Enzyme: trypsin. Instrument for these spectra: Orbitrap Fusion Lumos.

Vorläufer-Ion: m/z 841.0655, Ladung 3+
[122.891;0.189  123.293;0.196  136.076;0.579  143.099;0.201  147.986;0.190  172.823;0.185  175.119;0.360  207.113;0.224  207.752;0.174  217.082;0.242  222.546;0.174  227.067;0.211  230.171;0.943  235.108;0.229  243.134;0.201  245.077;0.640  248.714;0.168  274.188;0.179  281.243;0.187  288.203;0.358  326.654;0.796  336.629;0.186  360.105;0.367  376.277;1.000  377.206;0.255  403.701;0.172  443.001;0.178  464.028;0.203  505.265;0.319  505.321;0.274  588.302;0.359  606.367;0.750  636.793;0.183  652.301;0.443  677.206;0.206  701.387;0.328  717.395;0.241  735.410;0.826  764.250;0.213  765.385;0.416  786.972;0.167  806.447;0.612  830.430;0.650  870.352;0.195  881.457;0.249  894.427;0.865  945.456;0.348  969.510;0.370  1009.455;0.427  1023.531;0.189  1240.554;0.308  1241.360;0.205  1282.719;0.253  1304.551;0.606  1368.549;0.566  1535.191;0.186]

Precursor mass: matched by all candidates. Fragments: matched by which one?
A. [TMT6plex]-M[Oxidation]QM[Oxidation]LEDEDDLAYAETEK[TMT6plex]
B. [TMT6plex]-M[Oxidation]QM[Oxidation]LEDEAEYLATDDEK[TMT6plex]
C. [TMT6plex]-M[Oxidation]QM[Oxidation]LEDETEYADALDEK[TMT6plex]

[TMT6plex]-M[Oxidation]QM[Oxidation]LEDEDDLAYAETEK[TMT6plex], option A. The number of matched b and y ions is 13 for A, 8 for B and 8 for C.

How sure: very strong
Peak assignments:
- 136.076: imm. Y
- 207.113: int AY-28
- 217.082: int ED-28
- 227.067: int ED-18
- 230.171: whole tag
- 235.108: int AY
- 243.134: int LE
- 245.077: int ED
- 360.105: int DED
- 376.277: y1
- 377.206: b1
- 505.265: b2
- 505.321: y2
- 588.302: b3-64
- 606.367: y3
- 652.301: b3
- 701.387: b4-64
- 717.395: y4-18
- 735.410: y4
- 765.385: b4
- 806.447: y5
- 830.430: b5-64
- 894.427: b5
- 945.456: b6-64
- 969.510: y6
- 1009.455: b6
- 1023.531: y7-17
- 1304.551: b9-64
- 1368.549: b9